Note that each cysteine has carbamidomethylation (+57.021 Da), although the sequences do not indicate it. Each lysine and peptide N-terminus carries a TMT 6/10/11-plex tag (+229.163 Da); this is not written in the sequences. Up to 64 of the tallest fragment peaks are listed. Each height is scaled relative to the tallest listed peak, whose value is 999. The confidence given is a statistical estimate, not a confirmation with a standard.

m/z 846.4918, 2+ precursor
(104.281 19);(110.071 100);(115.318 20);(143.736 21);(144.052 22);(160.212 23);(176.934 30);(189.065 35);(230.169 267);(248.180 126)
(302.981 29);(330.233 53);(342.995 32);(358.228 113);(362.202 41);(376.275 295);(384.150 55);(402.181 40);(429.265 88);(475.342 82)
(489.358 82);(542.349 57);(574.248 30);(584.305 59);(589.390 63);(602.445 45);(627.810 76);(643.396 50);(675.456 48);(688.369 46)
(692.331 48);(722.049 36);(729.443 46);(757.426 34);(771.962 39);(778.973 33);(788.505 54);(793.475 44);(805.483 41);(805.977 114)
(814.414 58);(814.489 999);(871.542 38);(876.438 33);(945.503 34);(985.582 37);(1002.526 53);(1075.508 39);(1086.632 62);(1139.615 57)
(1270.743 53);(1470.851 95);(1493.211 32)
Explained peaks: 376.275: y1 +K; 489.358: y2 +L; 602.445: y3 +I; 788.505: y5 +GE; 358.228: b1 +Q; 429.265: b2 +A; 542.349: b3 +L; 643.396: b4 +T; 871.542: y6-CH4SO; 985.582: y7-CH4SO; 1086.632: y8-CH4SO; 1139.615: b9-CH4SO; 330.233: a1; 814.489: p-CH4SO^2; 230.169: whole tag
Best candidate: QALTNM[+15.9949]GEILK
Confidence in the match: 99%
Molecular formula: C68[13C]8H132N16[15N]2O22S | Calculated mass: 1690.9693 Da | Mass error: -0.2 ppm | Source protein: 2-iminobutanoate/2-iminopropanoate deaminase (A0ABI7YKF6) | Location: 221-231

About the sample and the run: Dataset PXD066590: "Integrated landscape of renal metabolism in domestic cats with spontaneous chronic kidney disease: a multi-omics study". The sample was prepared from Felis catus. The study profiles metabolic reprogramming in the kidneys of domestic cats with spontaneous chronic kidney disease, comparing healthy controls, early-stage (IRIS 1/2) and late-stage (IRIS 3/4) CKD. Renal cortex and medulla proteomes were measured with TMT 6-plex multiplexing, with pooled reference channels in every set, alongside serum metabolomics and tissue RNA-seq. Recorded for this sample: material: kidney cortex. Proteins were proteolysed with trypsin. MS/MS acquired on Orbitrap Fusion Lumos.